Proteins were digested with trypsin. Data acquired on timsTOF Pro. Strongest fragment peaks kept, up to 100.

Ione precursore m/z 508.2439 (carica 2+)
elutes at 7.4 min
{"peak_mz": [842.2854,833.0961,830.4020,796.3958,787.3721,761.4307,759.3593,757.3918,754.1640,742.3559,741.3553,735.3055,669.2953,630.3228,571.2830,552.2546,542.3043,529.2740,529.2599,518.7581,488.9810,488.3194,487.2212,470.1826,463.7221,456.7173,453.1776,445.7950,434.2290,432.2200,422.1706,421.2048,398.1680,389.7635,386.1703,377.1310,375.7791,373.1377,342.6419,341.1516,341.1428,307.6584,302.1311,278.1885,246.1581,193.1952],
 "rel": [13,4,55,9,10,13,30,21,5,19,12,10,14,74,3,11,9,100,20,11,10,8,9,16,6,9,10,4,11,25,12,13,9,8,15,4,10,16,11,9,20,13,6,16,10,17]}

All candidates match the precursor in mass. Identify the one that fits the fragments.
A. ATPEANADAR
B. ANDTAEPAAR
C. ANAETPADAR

Option C: ANAETPADAR.

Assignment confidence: 0.99
Peaks accounted for: 529.27 -> y5, 630.32 -> y6, 830.40 -> y8, 759.36 -> y7, 432.22 -> y4, 470.18 -> b5-17, 386.17 -> b4, 741.36 -> y7-18, 246.16 -> y2, 487.22 -> b5, 463.72 -> y9-18^2+